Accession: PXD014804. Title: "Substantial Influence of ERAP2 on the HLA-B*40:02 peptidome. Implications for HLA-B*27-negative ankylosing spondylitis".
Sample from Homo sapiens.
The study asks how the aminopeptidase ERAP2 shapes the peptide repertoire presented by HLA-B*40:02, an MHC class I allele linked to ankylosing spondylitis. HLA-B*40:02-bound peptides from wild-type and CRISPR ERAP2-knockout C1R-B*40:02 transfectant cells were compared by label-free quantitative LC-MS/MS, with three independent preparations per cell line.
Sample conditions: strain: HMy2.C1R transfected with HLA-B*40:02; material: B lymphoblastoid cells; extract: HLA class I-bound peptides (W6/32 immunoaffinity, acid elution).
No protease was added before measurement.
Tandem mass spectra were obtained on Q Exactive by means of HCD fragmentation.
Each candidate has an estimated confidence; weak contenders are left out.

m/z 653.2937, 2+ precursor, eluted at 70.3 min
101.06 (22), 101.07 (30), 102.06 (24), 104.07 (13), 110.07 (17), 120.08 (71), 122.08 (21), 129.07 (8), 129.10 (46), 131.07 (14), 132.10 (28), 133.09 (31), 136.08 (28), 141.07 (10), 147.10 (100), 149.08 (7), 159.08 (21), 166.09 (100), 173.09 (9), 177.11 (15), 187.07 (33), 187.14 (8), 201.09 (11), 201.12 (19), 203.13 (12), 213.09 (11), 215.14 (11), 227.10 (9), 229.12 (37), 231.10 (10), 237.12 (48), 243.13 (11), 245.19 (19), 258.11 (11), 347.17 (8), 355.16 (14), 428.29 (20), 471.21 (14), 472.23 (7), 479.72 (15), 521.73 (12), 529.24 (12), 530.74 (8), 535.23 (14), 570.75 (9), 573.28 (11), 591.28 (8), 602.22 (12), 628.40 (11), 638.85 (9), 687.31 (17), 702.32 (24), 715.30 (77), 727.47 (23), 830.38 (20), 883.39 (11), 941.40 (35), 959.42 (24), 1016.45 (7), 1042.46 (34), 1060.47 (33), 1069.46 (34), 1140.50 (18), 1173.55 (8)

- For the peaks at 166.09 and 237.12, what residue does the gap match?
  The residue matching the gap of 71.03 is alanine (A), residue mass 71.04.

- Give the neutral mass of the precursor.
  From (m/z − 1.00728) × 2 we get 1304.573 Da.

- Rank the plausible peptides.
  {"GEYDHLPEQAF": "near certain, 99%"}

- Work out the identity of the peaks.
  y1 166.09 | y2 237.12 | y5 591.28 | b2 187.07 | b5 602.22 | b6 715.30 | b8 941.40 | b8++ 471.21 | b9 1069.46 | b9++ 535.23 | b10 1140.50 | b10++ 570.75 | y3-H2O 347.17 | a2 159.08 | a6 687.31 | internal-PEQ 355.16 | internal-YDHL 529.24 | Q immonium 101.07 | E immonium 102.06 | H immonium 110.07 | F immonium 120.08 | Y immonium 136.08

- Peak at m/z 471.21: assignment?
  m/z 471.21 represents b8++, namely the first 8 residues (GEYDHLPE), charge 2+.

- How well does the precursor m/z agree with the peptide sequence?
  Calculation gives m/z 653.2909, hence an error of +4.2 ppm.

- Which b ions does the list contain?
  b2, b5, b6, b8, b9 and b10.